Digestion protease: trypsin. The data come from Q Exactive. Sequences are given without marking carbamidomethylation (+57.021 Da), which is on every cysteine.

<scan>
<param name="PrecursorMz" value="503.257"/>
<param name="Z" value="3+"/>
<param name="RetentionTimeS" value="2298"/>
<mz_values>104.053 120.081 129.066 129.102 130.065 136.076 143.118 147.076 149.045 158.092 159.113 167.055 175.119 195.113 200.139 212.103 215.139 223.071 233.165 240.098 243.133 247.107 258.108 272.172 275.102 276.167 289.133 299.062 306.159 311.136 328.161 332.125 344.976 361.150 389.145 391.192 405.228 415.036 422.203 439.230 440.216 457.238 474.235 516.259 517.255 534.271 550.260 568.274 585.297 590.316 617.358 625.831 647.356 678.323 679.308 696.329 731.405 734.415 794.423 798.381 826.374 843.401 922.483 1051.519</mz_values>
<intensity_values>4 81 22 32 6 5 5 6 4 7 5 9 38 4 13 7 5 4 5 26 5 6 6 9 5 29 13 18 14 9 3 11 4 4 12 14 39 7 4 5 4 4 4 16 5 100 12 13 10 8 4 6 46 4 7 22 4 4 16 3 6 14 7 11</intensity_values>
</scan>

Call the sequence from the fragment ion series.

In neutral form, the 3+ precursor at m/z 503.257 has a mass of 1506.749 Da.

y-ion ladder, read starting at the C-terminus, from H2O plus a proton (19.018):
y1 175.119: +156.101 = R
y2 306.159: +131.040 = M
y3 405.228: +99.069 = V
y4 534.271: +129.043 = E
y5 647.356: +113.085 = L/I
y6 794.423: +147.067 = F
y7 922.483: +128.060 = Q
y8 1051.519: +129.036 = E
Last y ion to MH+: 456.24 = an open gap

b ladder, starting at 1.007 for a proton, read from the N-terminus:
b2 258.108: +257.101 = a gap that may be A + W, or C(+57.02) + P, or E + Q (this step gives no order)
b4 457.238: +199.130 = a gap that may be A + K (this step gives no order)

The steps fix (257.101 Da)(199.130 Da)EQFLEVMR, where a mass stands for residues that they leave open. I and L are not distinguished.

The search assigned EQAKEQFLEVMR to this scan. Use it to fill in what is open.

EQ accounts for the 257.101 gap (calc. 257.101).
AK accounts for the 199.130 gap (calc. 199.132).
Its calculated mass is 1506.750 Da, and the precursor gives 1506.749.

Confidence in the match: 99%
Assignments:
Imm-M: 104.053
Imm-F: 120.081
y1-17: 158.092
y1: 175.119
AK internal: 200.139
LE-28 internal: 215.139
b2-18: 240.098
LE internal: 243.133
b2: 258.108
y2-17: 289.133
y2: 306.159
b3-18: 311.136
y3: 405.228
b7-18^2: 422.203
b4-18: 439.230
b4-17: 440.216
b4: 457.238
y4-18: 516.259
y4: 534.271
b5-18: 568.274
y9^2: 590.316
y10^2: 625.831
y5: 647.356
b6-18: 696.329
y6: 794.423
b7-18: 843.401
y7: 922.483
y8: 1051.519